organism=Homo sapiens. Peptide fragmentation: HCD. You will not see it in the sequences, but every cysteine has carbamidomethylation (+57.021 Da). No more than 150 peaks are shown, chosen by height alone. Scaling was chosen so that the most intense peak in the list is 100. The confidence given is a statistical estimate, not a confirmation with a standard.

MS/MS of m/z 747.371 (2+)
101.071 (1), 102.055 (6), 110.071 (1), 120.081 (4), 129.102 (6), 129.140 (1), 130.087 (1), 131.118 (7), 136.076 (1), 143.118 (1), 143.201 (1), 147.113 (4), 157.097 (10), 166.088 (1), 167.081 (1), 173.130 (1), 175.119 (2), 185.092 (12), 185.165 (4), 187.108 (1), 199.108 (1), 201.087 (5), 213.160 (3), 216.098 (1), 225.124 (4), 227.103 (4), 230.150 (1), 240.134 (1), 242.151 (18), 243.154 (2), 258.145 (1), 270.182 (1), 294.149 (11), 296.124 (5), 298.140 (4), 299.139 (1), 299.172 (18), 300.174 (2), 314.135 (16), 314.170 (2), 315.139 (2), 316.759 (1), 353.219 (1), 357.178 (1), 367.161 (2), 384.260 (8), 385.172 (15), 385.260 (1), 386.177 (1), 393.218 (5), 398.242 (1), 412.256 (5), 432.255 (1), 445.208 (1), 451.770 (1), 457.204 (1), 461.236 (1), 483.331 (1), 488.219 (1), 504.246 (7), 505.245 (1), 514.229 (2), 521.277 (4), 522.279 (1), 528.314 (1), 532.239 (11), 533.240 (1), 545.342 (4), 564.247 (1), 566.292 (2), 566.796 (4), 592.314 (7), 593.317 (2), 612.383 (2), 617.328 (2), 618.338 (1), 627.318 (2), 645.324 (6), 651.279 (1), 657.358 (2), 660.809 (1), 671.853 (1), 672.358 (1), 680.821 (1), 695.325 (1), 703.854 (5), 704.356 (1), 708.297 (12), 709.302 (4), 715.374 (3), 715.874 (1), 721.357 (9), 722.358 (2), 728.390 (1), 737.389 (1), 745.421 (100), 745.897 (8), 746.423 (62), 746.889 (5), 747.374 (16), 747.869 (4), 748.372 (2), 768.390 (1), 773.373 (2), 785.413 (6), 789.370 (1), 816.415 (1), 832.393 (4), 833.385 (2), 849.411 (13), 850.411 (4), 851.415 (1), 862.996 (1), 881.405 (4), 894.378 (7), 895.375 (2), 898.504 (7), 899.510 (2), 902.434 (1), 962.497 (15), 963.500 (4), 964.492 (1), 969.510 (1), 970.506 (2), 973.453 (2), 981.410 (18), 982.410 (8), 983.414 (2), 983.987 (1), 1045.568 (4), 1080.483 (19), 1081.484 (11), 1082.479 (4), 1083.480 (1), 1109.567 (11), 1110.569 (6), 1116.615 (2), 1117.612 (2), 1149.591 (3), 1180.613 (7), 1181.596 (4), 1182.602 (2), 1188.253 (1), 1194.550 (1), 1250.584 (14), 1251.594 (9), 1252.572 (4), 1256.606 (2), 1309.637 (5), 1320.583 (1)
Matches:
  SPEAFLQEAQVM(ox)K - confident, 99%
Formula: C65H104N16O22S | Explained intensity: 42% | Bonds covered: 12 of 12 | From protein: Proto-oncogene tyrosine-protein kinase Src (SRC, P12931) | Location: 306-318 | Protein's organism: Homo sapiens | Precursor neutral mass: 1492.727 Da | Residues whose order the peaks leave open: none
Fragment assignments:
101.071  Imm-Q
102.055  Imm-E
120.081  Imm-F
129.102  y1-18
130.087  y1-17
147.113  y1
157.097  a2
167.081  b2-18
185.092  b2
230.150  y2-64
294.149  y2
296.124  b3-18
298.140  int(PEA)
299.172  int(AQV)
300.174  int(AQV)+i
314.135  b3
315.139  b3+i
357.178  a4
367.161  b4-18
385.172  b4
386.177  b4+i
393.218  y3
445.208  int(PEAF)
457.204  int(QEAQ)
504.246  y4-17
505.245  y4-17+i
514.229  b5-18
521.277  y4
522.279  y4+i
528.314  y5-64
532.239  b5
533.240  b5+i
592.314  y5
593.317  y5+i
617.328  a6
627.318  b6-18
645.324  b6
657.358  y6-64
671.853  y12-64(2+)
672.358  y12-64(2+)+i
703.854  y12(2+)
704.356  y12(2+)+i
715.374  precursor-64(2+)
715.874  precursor-64(2+)+i
721.357  y6
722.358  y6+i
747.374  precursor(2+)
785.413  y7-64
832.393  y7-17
849.411  y7
850.411  y7+i
851.415  y7+2i
898.504  y8-64
899.510  y8-64+i
902.434  b8
962.497  y8
963.500  y8+i
973.453  b9
1045.568  y9-64
1109.567  y9
1110.569  y9+i
1180.613  y10
1309.637  y11